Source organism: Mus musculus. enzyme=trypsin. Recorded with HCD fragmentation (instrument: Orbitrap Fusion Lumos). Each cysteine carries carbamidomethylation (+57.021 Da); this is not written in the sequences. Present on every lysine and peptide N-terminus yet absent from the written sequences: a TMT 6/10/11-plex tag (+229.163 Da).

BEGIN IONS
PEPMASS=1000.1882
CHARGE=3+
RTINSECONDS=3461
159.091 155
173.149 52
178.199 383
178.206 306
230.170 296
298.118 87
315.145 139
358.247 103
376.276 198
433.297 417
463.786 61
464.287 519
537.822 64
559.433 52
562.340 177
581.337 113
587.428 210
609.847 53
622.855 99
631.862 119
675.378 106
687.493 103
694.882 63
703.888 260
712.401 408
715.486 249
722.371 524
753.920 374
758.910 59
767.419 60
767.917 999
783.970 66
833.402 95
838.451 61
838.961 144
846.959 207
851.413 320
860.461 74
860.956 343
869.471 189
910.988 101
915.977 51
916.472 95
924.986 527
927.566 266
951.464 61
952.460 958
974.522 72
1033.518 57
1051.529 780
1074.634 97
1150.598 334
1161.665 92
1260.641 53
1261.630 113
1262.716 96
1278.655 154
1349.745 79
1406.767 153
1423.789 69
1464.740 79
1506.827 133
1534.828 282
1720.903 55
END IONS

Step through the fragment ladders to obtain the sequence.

For the precursor at m/z 1000.1882 in charge state 3+, the neutral mass is 2997.543 Da.

y fragments, read from the C-terminus, starting with one water and one proton (19.018):
y1 376.276: +357.258 = K(+229.16)
y2 433.297: +57.021 = G
y3 562.340: +129.043 = E
y4 722.371: +160.031 = C(+57.02)
y5 851.413: +129.042 = E
y6 952.460: +101.047 = T
y7 1051.529: +99.069 = V
y8 1150.598: +99.069 = V
y9 1278.655: +128.057 = Q
y10 1464.740: +186.085 = W
Final y -> MH+: 1533.81 = a gap (residues unknown)

Beginning at a proton (1.007), read the b ions from the N-terminus:
b1 587.428: +586.421 = K(+229.16) with the terminal +229.16
b2 715.486: +128.058 = Q
b4 927.566: +212.080 = a gap that fits D + P (order open)
b5 1074.634: +147.068 = F
b6 1161.665: +87.031 = S
b7 1262.716: +101.051 = T
b8 1349.745: +87.029 = S
b9 1406.767: +57.022 = G
b10 1534.828: +128.061 = Q
b11 1720.903: +186.075 = W

From these steps alone: KQ<gap 212.080>FSTSGQWQVVTECEGK.

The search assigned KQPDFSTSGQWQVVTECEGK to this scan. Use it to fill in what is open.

- PD: calculated 212.080, observed 212.080
The whole peptide comes to 2997.547 Da, against 2997.543 measured.

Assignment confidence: very high
Fragment matches: 159.091: Imm-W, 230.170: whole tag, 315.145: internal QW, 358.247: b2^2, 376.276: y1, 433.297: y2, 464.287: b4^2, 537.822: b5^2, 559.433: a1, 562.340: y3, 581.337: b6^2, 587.428: b1, 622.855: b7-H2O^2, 631.862: b7^2, 675.378: b8^2, 687.493: a2, 694.882: b9-H2O^2, 703.888: b9^2, 715.486: b2, 722.371: y4, 758.910: b10-H2O^2, 767.917: b10^2, 833.402: y5-H2O, 851.413: y5, 860.956: b11^2, 915.977: b12-H2O^2, 916.472: b12-NH3^2, 924.986: b12^2, 927.566: b4, 952.460: y6, 974.522: b13^2, 1033.518: y7-H2O, 1051.529: y7, 1074.634: b5, 1150.598: y8, 1161.665: b6, 1260.641: y9-H2O, 1261.630: y9-NH3, 1262.716: b7, 1278.655: y9, 1349.745: b8, 1406.767: b9, 1464.740: y10, 1506.827: a10, 1534.828: b10, 1720.903: b11